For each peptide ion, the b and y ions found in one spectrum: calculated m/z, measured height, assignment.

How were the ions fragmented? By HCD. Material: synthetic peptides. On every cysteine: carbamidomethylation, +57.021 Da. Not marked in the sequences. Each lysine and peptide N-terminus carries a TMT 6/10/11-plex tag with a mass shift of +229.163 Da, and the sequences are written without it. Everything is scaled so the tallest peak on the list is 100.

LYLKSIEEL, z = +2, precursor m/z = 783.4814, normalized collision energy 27
> 717.934 100 (b8++)
> 653.413 74 (b7++)
> 588.891 45 (b6++)
> 343.254 27 (b1+)
> 488.833 22 (b4++)
> 1223.708 15 (y8+)
> 532.349 13 (b5++)
> 506.318 10 (b2+)
> 619.402 7 (b3+)
> 947.561 7 (y6+)
> 1060.645 6 (y7+)
> 132.102 1 (y1+)
> 261.145 1 (y2+)
> 390.187 1 (y3+)

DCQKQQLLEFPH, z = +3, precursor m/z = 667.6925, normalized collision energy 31
> 801.440 100 (b9++)
> 874.974 67 (b10++)
> 253.130 53 (y2+)
> 680.376 25 (b7++)
> 156.077 23 (y1+)
> 736.918 22 (b8++)
> 623.834 16 (b6++)
> 400.198 7 (y3+)
> 495.776 6 (b4++)
> 559.805 6 (b5++)
> 345.197 3 (b1+)
> 529.241 2 (y4+)
> 828.940 2 (y11++)

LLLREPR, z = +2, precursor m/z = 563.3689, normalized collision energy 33
> 272.172 100 (y2+)
> 854.566 46 (b5+)
> 175.119 17 (y1+)
> 725.523 6 (b4+)
> 343.254 5 (b1+)
> 401.214 3 (y3+)
> 427.787 3 (b5++)
> 569.422 3 (b3+)
> 783.484 3 (y6+)
> 456.338 2 (b2+)
> 476.313 2 (b6++)
> 557.315 2 (y4+)
> 670.399 1 (y5+)

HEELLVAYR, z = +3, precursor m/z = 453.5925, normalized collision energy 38
> 625.314 100 (b3+)
> 508.288 91 (y4+)
> 367.229 76 (b1+)
> 313.161 70 (b3++)
> 409.219 63 (y3+)
> 496.272 50 (b2+)
> 175.119 47 (y1+)
> 621.372 46 (y5+)
> 248.639 31 (b2++)
> 738.398 29 (b4+)
> 369.703 17 (b4++)
> 338.182 14 (y2+)
> 734.456 12 (y6+)
> 184.118 11 (b1++)
> 851.482 4 (b5+)
> 863.499 2 (y7+)

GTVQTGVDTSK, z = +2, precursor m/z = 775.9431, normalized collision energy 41
> 388.239 100 (b2+)
> 564.355 95 (y3+)
> 615.366 76 (b4+)
> 487.308 67 (b3+)
> 376.276 46 (y1+)
> 987.531 45 (b8+)
> 463.308 37 (y2+)
> 287.192 36 (b1+)
> 773.435 36 (b6+)
> 679.382 34 (y4+)
> 835.472 33 (y6+)
> 936.520 32 (y7+)
> 716.414 25 (b5+)
> 872.504 16 (b7+)
> 1064.578 12 (y8+)
> 778.451 9 (y5+)
> 1088.578 6 (b9+)
> 1163.647 6 (y9+)
> 1175.611 4 (b10+)
> 1264.695 3 (y10+)

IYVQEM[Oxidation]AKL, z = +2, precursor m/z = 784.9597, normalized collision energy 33
> 343.254 100 (b1+)
> 506.318 75 (b2+)
> 605.386 55 (b3+)
> 719.412 36 (b8++)
> 862.487 36 (b5+)
> 733.445 34 (b4+)
> 560.397 27 (y3+)
> 1226.665 26 (y8+)
> 489.360 21 (y2+)
> 964.534 20 (y6+)
> 836.475 12 (y5+)
> 1063.602 11 (y7+)
> 707.432 10 (y4+)
> 1009.523 6 (b6+)

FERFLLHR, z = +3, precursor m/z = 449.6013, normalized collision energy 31
> 175.119 100 (y1+)
> 586.843 73 (b7++)
> 518.313 34 (b6++)
> 331.695 32 (b3++)
> 425.262 32 (y3+)
> 685.414 21 (y5+)
> 538.346 18 (y4+)
> 421.261 17 (y6++)
> 506.281 17 (b2+)
> 312.178 15 (y2+)
> 1035.619 15 (b6+)
> 461.771 14 (b5++)
> 377.239 10 (b1+)
> 922.535 5 (b5+)
> 405.229 4 (b4++)
> 485.783 4 (y7++)
> 343.211 3 (y5++)
> 213.135 2 (y3++)
> 269.677 2 (y4++)
> 156.593 1 (y2++)

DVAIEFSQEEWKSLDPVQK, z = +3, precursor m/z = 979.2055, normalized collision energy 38
> 700.456 100 (y4+)
> 515.303 41 (b3+)
> 345.197 40 (b1+)
> 376.276 33 (y1+)
> 757.429 27 (b5+)
> 444.266 24 (b2+)
> 504.334 23 (y2+)
> 628.387 22 (b4+)
> 1118.581 22 (b15++)
> 1119.588 12 (b8+)
> 904.498 9 (b6+)
> 1015.599 9 (y7+)
> 815.482 8 (y5+)
> 961.009 8 (b12++)
> 779.971 7 (y9++)
> 991.530 5 (b7+)
> 1004.525 5 (b13++)
> 686.932 4 (y8++)
> 1248.631 4 (b9+)
> 603.403 3 (y3+)
> 844.493 3 (y10++)
> 928.567 3 (y6+)
> 1154.615 3 (y15++)
> 1377.674 3 (b10+)
> 909.014 2 (y11++)
> 1061.067 2 (b14++)
> 1090.094 2 (y14++)
> 1246.676 2 (y17++)
> 1563.753 2 (b11+)
> 1211.157 1 (y16++)